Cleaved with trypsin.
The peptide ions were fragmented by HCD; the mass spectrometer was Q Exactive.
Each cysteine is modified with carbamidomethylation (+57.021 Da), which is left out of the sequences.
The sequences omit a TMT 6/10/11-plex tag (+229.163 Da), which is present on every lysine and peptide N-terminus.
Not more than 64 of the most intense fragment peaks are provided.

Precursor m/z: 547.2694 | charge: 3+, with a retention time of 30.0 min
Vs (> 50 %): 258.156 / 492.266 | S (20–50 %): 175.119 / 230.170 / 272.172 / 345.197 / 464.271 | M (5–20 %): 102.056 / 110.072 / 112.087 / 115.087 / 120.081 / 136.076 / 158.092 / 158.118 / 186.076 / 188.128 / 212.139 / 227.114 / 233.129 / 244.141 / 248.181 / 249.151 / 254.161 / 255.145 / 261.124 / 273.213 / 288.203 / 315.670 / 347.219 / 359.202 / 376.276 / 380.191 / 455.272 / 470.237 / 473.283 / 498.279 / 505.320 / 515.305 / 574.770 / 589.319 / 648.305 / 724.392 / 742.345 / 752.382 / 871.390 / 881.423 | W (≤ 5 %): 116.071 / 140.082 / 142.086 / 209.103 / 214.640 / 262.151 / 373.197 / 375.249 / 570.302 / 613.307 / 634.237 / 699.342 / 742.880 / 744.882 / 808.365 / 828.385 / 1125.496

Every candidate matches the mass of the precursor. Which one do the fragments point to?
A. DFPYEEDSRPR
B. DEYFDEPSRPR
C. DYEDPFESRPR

Select A (DFPYEEDSRPR). Matching the b and y ions to the spectrum gives 15 for A, 8 for B and 8 for C.

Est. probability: 0.99
Peaks accounted for:
- 102.056: immonium E
- 112.087: immonium R-NH3
- 120.081: immonium F
- 136.076: immonium Y
- 158.092: y1-NH3
- 175.119: y1
- 214.640: y3++
- 230.170: cleaved tag
- 233.129: int PY-CO
- 244.141: int SR
- 249.151: y4-H2O++
- 254.161: y2-H2O
- 255.145: y2-NH3
- 258.156: y4++
- 261.124: int PY
- 272.172: y2
- 315.670: y5++
- 345.197: b1
- 380.191: y6++
- 464.271: a2
- 492.266: b2
- 498.279: y4-NH3
- 515.305: y4
- 574.770: y9++
- 589.319: b3
- 613.307: y5-NH3
- 634.237: int PYEED
- 648.305: y10++
- 724.392: a4
- 742.345: y6-NH3
- 752.382: b4
- 871.390: y7-NH3
- 881.423: b5
- 1125.496: b7